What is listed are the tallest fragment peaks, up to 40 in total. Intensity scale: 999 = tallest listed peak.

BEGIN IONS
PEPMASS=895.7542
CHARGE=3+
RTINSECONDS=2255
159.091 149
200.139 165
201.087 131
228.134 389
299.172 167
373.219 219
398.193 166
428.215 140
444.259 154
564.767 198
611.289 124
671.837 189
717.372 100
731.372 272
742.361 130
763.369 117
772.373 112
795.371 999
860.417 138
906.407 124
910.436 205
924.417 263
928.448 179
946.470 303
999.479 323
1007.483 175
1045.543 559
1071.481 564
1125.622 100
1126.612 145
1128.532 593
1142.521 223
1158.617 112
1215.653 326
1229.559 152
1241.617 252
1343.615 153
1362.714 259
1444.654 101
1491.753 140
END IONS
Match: AYHEQLSVAEITNSAFEPSSMM(ox)VK
Probability correct: 0.60
Competing matches: AYHEQLSVAEITNSAFEPSSM(ox)MVK 0.35
The site of the modification is ambiguous.
Neutral mass: 2684.241 Da
Peak assignments (top candidate):
201.087	internal AE
398.193	y7++
564.767	b10++
611.289	y5
671.837	b12++
731.372	y7-CH4SO
742.361	b6
763.369	b14-H2O++
772.373	b14++
795.371	y7
860.417	y8-CH4SO
906.407	y8-H2O
910.436	b8-H2O
924.417	y8
928.448	b8
999.479	b9
1007.483	y9-CH4SO
1071.481	y9
1128.532	b10
1142.521	y10
1229.559	y11
1241.617	b11
1343.615	y12
1444.654	y13

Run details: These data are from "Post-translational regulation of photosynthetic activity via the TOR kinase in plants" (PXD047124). The sample was obtained from Nicotiana benthamiana. Recorded for this sample: material: leaf; treatment: biotin labelling; time: 2 h; extract: streptavidin enrichment of biotinylated proteins. Protease used: trypsin. Measured on Q Exactive (HCD).